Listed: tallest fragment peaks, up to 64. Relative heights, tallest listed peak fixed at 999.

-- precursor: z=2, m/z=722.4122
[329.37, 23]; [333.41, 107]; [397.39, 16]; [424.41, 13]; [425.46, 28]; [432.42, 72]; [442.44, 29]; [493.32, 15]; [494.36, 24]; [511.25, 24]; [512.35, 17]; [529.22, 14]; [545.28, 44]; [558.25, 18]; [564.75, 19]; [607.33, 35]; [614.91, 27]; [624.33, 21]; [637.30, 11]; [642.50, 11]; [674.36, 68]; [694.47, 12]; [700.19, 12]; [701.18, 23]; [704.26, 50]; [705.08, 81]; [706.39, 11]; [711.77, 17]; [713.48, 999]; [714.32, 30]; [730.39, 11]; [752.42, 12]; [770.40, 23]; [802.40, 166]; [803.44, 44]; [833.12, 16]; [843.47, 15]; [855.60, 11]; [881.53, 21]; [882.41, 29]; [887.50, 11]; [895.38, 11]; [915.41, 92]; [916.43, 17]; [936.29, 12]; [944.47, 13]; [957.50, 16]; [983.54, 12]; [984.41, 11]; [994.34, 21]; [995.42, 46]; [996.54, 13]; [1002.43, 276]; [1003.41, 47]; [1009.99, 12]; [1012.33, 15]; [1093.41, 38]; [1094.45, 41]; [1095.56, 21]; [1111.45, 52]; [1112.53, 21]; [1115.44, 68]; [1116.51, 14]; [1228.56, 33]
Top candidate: QSLLSIQELVSAR
Match probability: 99%
Modified residues: none | Molecular formula: C62H110N18O21 | Monoisotopic mass: 1442.8093 Da | Error: +0.4 ppm | Explained intensity: 73% | Bond coverage: 8 of 12 | Organism: Bemisia tabaci | Observed mass: 1442.810 Da | Stretches of unproven order: Q1-S2, S11-R13
Annotation:
[329.37, 23] <n/a>; [333.41, 107] <y3>; [397.39, 16] <n/a>; [424.41, 13] <n/a>; [425.46, 28] <n/a>; [432.42, 72] <y4>; [442.44, 29] <n/a>; [493.32, 15] <n/a>; [494.36, 24] <n/a>; [511.25, 24] <b5-H2O>; [512.35, 17] <n/a>; [529.22, 14] <n/a>; [545.28, 44] <y5>; [558.25, 18] <n/a>; [564.75, 19] <n/a>; [607.33, 35] <n/a>; [614.91, 27] <y11++>; [624.33, 21] <b6-H2O>; [637.30, 11] <n/a>; [642.50, 11] <n/a>; [674.36, 68] <y6>; [694.47, 12] <n/a>; [700.19, 12] <n/a>; [701.18, 23] <n/a>; [704.26, 50] <n/a>; [705.08, 81] <n/a>; [706.39, 11] <n/a>; [711.77, 17] <n/a>; [713.48, 999] <p-H2O++>; [714.32, 30] <n/a>; [730.39, 11] <n/a>; [752.42, 12] <n/a>; [770.40, 23] <b7>; [802.40, 166] <y7>; [803.44, 44] <y7 isotope>; [833.12, 16] <n/a>; [843.47, 15] <n/a>; [855.60, 11] <n/a>; [881.53, 21] <b8-H2O>; [882.41, 29] <b8-NH3>; [887.50, 11] <n/a>; [895.38, 11] <n/a>; [915.41, 92] <y8>; [916.43, 17] <y8 isotope>; [936.29, 12] <n/a>; [944.47, 13] <n/a>; [957.50, 16] <n/a>; [983.54, 12] <n/a>; [984.41, 11] <n/a>; [994.34, 21] <n/a>; [995.42, 46] <b9-NH3>; [996.54, 13] <b9-NH3 isotope>; [1002.43, 276] <y9>; [1003.41, 47] <y9 isotope>; [1009.99, 12] <n/a>; [1012.33, 15] <n/a>; [1093.41, 38] <n/a>; [1094.45, 41] <b10-NH3>; [1095.56, 21] <b10-NH3 isotope>; [1111.45, 52] <b10>; [1112.53, 21] <b10 isotope>; [1115.44, 68] <n/a>; [1116.51, 14] <n/a>; [1228.56, 33] <y11>

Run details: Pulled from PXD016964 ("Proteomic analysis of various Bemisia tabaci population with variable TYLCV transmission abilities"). Material from Bemisia tabaci was analysed. Recorded for this sample: material: whole adult insects; medium: cotton seedlings. Proteins were digested with trypsin. The spectra were recorded on LTQ Orbitrap Velos. Fragment tolerance: 0.5 m/z.